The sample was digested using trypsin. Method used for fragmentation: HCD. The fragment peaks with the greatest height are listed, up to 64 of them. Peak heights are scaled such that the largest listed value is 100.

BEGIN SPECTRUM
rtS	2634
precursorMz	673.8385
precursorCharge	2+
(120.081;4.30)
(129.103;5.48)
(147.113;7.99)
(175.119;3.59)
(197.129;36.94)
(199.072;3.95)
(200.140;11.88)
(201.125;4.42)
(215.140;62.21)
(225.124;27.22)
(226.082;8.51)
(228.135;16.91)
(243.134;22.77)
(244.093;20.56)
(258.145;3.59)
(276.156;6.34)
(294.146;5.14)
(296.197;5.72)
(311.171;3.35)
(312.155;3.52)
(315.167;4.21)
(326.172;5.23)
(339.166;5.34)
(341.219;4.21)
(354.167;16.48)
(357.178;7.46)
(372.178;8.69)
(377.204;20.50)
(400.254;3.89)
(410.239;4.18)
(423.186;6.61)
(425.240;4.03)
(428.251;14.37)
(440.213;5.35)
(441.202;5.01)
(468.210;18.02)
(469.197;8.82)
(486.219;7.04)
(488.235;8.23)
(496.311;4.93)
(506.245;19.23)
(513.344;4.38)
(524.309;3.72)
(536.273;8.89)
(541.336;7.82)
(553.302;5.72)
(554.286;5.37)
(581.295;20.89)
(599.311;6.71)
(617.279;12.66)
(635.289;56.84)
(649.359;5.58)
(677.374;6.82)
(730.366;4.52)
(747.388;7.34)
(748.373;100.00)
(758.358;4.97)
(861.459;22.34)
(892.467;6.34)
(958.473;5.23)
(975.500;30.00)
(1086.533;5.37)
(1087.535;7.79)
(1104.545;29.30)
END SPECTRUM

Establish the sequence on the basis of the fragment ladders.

Precursor m/z 673.8385, charge 2+, neutral mass 1345.662 Da.

y series, read from the C-terminus, starting from water plus a proton (19.018):
y1 147.113: +128.095 = K
y2 276.156: +129.043 = E
y3 377.204: +101.048 = T
y4 506.245: +129.041 = E
y5 635.289: +129.044 = possibly E
y6 748.373: +113.084 = L/I
y7 861.459: +113.086 = L/I
y8 975.500: +114.041 = N
y9 1104.545: +129.045 = E
Step from the last y ion to MH+: 242.12 = possibly E + L/I, or K + N

The b series is read from the N-terminus and starts from a proton (1.007):
b2 243.134: +242.127 = possibly E + L/I, or K + N
b3 372.178: +129.044 = E
b4 486.219: +114.041 = N
b5 599.311: +113.092 = L/I

The steps fix (242.127 Da)ENLL(129.044 Da)ETEK, where a mass stands for residues that they leave open. L stands for leucine or isoleucine, which have the same mass.

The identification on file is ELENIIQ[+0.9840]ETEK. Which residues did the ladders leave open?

242.127: EL, 242.127 by calculation
129.044: Q[+0.9840], 129.043 by calculation
Its calculated mass is 1345.661 Da, and the precursor gives 1345.662.

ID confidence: 99%
Interpreted peaks:
y1-H2O 129.103
y1 147.113
int. NI-CO 200.140
a2 215.140
b2-H2O 225.124
int. EN-H2O 226.082
int. NI 228.135
b2 243.134
int. EN 244.093
y2-H2O 258.145
y2 276.156
int. LEN-H2O 339.166
int. NII 341.219
b3-H2O 354.167
int. LEN 357.178
b3 372.178
y3 377.204
b4-H2O 468.210
b4-NH3 469.197
b4 486.219
y4-H2O 488.235
y4 506.245
b5-H2O 581.295
b5 599.311
y5-H2O 617.279
y5 635.289
y6-H2O 730.366
y6 748.373
y7 861.459
y8-NH3 958.473
y8 975.500
y9-H2O 1086.533
y9 1104.545